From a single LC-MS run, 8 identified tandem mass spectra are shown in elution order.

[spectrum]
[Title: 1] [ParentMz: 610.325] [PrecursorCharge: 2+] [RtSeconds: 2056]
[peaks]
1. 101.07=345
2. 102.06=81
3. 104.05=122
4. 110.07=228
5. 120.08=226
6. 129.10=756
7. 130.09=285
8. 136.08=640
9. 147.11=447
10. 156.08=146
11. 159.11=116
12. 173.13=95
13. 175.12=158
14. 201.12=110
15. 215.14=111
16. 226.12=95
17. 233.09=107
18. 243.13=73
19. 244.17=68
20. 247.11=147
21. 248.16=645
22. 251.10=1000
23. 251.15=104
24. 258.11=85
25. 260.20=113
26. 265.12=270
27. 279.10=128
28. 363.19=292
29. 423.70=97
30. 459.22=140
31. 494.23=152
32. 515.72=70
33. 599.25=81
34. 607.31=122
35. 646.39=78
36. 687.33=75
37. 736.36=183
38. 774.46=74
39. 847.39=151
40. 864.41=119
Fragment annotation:
| m/z | ion |
|---|---|
| 147.11 | y1 +K |
| 260.20 | y2 +L |
| 646.39 | y6 |
| 774.46 | y7 +Q |
| 687.33 | b6 |
| 129.10 | y1-H2O |
| 130.09 | y1-NH3 |
| 101.07 | Imm-Q |
| 104.05 | Imm-M |
Proposed peptide: DSDKQIMAALK - 0.90
Molecular formula: C51H90N14O18S
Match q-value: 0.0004
Observed mass: 1218.635 Da

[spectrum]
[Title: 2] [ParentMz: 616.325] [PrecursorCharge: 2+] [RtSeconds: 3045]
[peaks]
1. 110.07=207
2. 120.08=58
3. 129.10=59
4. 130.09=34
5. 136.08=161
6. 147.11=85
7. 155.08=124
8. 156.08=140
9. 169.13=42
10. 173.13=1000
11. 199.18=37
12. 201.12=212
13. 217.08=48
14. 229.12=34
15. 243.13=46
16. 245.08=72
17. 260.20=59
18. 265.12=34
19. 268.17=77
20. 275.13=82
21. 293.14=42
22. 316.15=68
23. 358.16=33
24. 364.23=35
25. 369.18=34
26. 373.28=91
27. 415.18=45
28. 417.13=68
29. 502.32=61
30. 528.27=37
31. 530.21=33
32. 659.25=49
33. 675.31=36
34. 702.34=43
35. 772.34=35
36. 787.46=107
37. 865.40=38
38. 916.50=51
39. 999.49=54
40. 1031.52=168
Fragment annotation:
| m/z | ion |
|---|---|
| 147.11 | y1 +K |
| 260.20 | y2 +L |
| 373.28 | y3 +L |
| 502.32 | y4 +E |
| 787.46 | y7 +GDI |
| 916.50 | y8 +E |
| 1031.52 | y9 +D |
| 201.12 | b2 +SL |
| 316.15 | b3 +D |
| 129.10 | y1-H2O |
| 130.09 | y1-NH3 |
| 173.13 | a2 |
| 217.08 | int DE-CO |
| 229.12 | int LD |
| 243.13 | int IE |
| 245.08 | int DE |
| 358.16 | int LDE |
| 415.18 | int LDEG |
| 417.13 | int DEGD |
Proposed peptide: SLDEGDIELLK - 0.99
Molecular formula: C53H90N12O21
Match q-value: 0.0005
Observed mass: 1230.635 Da

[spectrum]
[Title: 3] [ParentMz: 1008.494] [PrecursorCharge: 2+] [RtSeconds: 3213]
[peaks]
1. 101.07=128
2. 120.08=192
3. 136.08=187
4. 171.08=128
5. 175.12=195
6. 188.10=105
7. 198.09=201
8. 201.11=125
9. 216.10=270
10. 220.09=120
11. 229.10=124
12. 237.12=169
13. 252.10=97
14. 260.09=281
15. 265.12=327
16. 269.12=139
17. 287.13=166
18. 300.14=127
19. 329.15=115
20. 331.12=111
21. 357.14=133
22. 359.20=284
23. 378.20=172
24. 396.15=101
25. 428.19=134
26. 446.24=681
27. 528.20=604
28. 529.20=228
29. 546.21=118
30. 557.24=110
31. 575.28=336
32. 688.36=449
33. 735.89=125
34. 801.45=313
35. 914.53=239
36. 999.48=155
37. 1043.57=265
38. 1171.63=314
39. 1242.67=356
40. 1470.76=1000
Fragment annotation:
| m/z | ion |
|---|---|
| 175.12 | y1 +R |
| 359.20 | y3 +PS |
| 446.24 | y4 +S |
| 575.28 | y5 +E |
| 688.36 | y6 +L |
| 801.45 | y7 +L |
| 914.53 | y8 +L |
| 1043.57 | y9 +E |
| 1171.63 | y10 +Q |
| 1242.67 | y11 +A |
| 1470.76 | y13 +PM |
| 735.89 | y13²⁺ |
| 216.10 | b2 +QS |
| 287.13 | b3 +A |
| 546.21 | b6 +SGD |
| 198.09 | b2-H2O |
| 269.12 | b3-H2O |
| 357.14 | b4-NH3 |
| 528.20 | b6-H2O |
| 101.07 | a1 |
| 188.10 | a2 |
| 999.48 | p-H2O²⁺ |
| 201.11 | int PM-CO |
| 229.10 | int PM |
| 260.09 | int SGD |
| 300.14 | int PMA |
| 329.15 | int AQE |
| 331.12 | int ASGD |
| 428.19 | int PMAQ |
| 557.24 | int PMAQE |
Proposed peptide: QSASGDPMAQELLLESPSR - 0.99
Molecular formula: C83H138N24O32S
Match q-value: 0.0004
Observed mass: 2014.973 Da

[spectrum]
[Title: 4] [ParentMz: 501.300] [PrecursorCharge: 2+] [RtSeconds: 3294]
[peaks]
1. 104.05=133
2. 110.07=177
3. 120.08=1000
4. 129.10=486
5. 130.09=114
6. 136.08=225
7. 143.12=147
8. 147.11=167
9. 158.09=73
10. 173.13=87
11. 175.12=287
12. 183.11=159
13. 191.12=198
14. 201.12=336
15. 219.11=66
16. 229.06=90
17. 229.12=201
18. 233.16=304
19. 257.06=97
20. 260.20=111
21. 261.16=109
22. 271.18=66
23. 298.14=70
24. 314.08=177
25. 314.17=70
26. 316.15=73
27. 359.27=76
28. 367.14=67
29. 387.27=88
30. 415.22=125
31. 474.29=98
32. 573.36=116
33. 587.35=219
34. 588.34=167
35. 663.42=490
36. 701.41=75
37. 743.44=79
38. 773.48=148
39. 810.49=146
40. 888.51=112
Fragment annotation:
| m/z | ion |
|---|---|
| 147.11 | y1 +K |
| 260.20 | y2 +L |
| 359.27 | y3 +V |
| 474.29 | y4 +D |
| 573.36 | y5 +V |
| 773.48 | y7 +SL |
| 888.51 | y8 +D |
| 229.12 | b2 +LD |
| 316.15 | b3 +S |
| 129.10 | y1-H2O |
| 130.09 | y1-NH3 |
| 298.14 | b3-H2O |
| 201.12 | a2 |
| 314.17 | int VDV |
| 415.22 | int DSLV |
Proposed peptide: LDSLVDVLK - 0.99
Molecular formula: C45H80N10O15
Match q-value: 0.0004
Observed mass: 1000.585 Da

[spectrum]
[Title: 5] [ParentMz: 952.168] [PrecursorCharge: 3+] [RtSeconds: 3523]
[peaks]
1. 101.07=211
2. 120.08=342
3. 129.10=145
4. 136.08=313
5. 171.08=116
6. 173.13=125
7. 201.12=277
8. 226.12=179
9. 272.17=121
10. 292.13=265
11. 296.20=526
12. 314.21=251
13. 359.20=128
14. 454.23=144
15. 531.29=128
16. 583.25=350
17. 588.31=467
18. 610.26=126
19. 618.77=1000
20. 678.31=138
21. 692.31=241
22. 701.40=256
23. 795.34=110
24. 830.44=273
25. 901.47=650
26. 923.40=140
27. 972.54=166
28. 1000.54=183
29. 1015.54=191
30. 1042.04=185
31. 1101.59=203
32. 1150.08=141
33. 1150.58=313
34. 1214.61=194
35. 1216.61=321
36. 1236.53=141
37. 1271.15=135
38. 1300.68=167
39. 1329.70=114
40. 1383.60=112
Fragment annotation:
| m/z | ion |
|---|---|
| 272.17 | y2 +PR |
| 359.20 | y3 +S |
| 531.29 | y5 +TA |
| 588.31 | y6 +G |
| 701.40 | y7 +L |
| 830.44 | y8 +E |
| 901.47 | y9 +A |
| 1000.54 | y10 +V |
| 1101.59 | y11 +T |
| 1216.61 | y12 +D |
| 1329.70 | y13 +L |
| 1042.04 | y20²⁺ |
| 1150.08 | y22²⁺ +TD |
| 1214.61 | y23²⁺ +E |
| 1271.15 | y24²⁺ +L |
| 201.12 | b2 +LS |
| 314.21 | b3 +L |
| 1015.54 | b9 |
| 1300.68 | b12 +PST |
| 296.20 | b3-H2O |
| 173.13 | a2 |
| 226.12 | int PQ |
| 454.23 | int PQLD |
| 101.07 | Imm-Q |
| 1150.58 | y22²⁺ 13C |
Proposed peptide: LSLLETDSRPSTPQLDTVAELGTASPR - 0.99
Molecular formula: C121H204N34O45
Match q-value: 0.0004
Observed mass: 2853.482 Da

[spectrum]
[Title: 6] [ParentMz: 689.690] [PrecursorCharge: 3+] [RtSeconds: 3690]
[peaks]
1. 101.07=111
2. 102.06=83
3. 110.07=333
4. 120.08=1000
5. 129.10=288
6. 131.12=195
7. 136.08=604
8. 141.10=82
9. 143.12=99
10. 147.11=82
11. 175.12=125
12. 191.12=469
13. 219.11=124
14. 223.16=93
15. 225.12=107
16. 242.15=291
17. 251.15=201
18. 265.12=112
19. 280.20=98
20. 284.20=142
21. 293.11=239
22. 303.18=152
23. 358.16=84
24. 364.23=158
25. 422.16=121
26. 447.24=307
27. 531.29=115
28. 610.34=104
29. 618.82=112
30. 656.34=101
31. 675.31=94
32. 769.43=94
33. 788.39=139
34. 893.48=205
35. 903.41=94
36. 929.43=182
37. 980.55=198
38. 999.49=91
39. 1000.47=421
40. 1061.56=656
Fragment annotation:
| m/z | ion |
|---|---|
| 175.12 | y1 +R |
| 303.18 | y3 +AG |
| 610.34 | y6 +GHI |
| 893.48 | y8 +PW |
| 447.24 | y8²⁺ |
| 1061.56 | y10 +PA |
| 531.29 | y10²⁺ |
| 242.15 | b2 +LQ |
| 225.12 | b2-NH3 |
| 358.16 | int EEV |
| 422.16 | int YEE |
| 101.07 | Imm-Q |
| 102.06 | Imm-E |
| 110.07 | Imm-H |
| 136.08 | Imm-Y |
Proposed peptide: LQYEEVMIPAPWGHIAGR - 0.90
Molecular formula: C95H143N25O25S
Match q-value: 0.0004
Observed mass: 2066.048 Da

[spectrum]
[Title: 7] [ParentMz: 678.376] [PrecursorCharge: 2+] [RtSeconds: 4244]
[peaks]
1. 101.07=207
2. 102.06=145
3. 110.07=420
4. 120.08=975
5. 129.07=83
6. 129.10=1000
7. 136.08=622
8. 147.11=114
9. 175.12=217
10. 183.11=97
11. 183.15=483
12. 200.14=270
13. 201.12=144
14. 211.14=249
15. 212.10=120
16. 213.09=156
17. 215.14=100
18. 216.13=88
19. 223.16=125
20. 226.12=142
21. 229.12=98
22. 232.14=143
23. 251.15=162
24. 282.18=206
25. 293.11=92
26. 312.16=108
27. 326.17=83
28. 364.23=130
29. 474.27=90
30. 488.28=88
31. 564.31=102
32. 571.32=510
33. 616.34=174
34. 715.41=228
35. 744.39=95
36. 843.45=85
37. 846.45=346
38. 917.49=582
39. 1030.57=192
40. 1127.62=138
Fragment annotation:
| m/z | ion |
|---|---|
| 175.12 | y1 +R |
| 488.28 | y4 +AIE |
| 616.34 | y5 +Q |
| 715.41 | y6 +V |
| 846.45 | y7 +M |
| 917.49 | y8 +A |
| 1030.57 | y9 +L |
| 1127.62 | y10 +P |
| 564.31 | y10²⁺ |
| 229.12 | b2 +ID |
| 326.17 | b3 +P |
| 201.12 | a2 |
| 282.18 | int PLA |
| 101.07 | Imm-Q |
| 102.06 | Imm-E |
Proposed peptide: IDPLAMVQAIER - 0.99
Molecular formula: C59H102N16O18S
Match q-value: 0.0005
Observed mass: 1354.737 Da

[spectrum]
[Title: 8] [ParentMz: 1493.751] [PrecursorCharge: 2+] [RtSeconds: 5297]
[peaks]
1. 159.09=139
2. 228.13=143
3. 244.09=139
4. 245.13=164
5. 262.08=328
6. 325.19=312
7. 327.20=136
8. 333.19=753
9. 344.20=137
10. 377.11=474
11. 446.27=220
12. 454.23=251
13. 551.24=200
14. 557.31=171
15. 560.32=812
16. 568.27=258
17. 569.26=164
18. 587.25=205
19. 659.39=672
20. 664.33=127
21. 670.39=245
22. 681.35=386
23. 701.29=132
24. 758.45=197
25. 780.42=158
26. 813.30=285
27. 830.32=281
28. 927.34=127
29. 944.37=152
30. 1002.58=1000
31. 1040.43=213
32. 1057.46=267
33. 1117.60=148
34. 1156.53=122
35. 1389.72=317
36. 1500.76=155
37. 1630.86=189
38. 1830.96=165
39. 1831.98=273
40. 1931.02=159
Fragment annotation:
| m/z | ion |
|---|---|
| 333.19 | y2 +WK |
| 446.27 | y3 +I |
| 560.32 | y4 +N |
| 659.39 | y5 +V |
| 758.45 | y6 +V |
| 1002.58 | y8 +PF |
| 1117.60 | y9 +D |
| 1389.72 | y12 +GSQ |
| 1630.86 | y14 +LQ |
| 1830.96 | y16 +SL |
| 262.08 | b2 +NM(ox) |
| 377.11 | b3 +D |
| 587.25 | b5 +PL |
| 701.29 | b6 +N |
| 944.37 | b8 +EN |
| 1057.46 | b9 +I |
| 1156.53 | b10 +V |
| 813.30 | b7-NH3 |
| 927.34 | b8-NH3 |
| 1040.43 | b9-NH3 |
| 228.13 | int LN |
| 244.09 | int NE |
| 245.13 | int PF |
| 325.19 | int PLN |
| 327.20 | int NIV |
| 344.20 | int PFV |
| 454.23 | int PLNE |
| 557.31 | int PFVVN |
| 568.27 | int PLNEN |
| 670.39 | int PFVVNI |
| 681.35 | int PLNENI |
| 159.09 | Imm-W |
| 1831.98 | y16 13C |
Proposed peptide: NM(ox)DPLNENIVSLLQGSQDPFVVNIWK - 0.99
Molecular formula: C133H208N34O42S
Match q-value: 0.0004
Observed mass: 2985.487 Da

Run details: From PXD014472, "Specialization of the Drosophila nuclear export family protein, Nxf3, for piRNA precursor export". The biological material was derived from Drosophila melanogaster. The study asks how piRNA precursors from dual-strand clusters in Drosophila ovaries are exported from the nucleus, and identifies Bootlegger and Nxf3 as required factors. Nxf3 was immunoprecipitated from wild-type ovaries and its co-purifying proteins were identified by mass spectrometry. Recorded for this sample: strain: w1118; material: ovary; genotype: wild type (control); time: 3-5 days old; treatment: Nxf3 immunoprecipitation; extract: anti-Nxf3 immunoprecipitate, on-bead trypsin digest. Protein digestion was performed with trypsin. MS2 spectra: HCD, acquired on Q Exactive HF.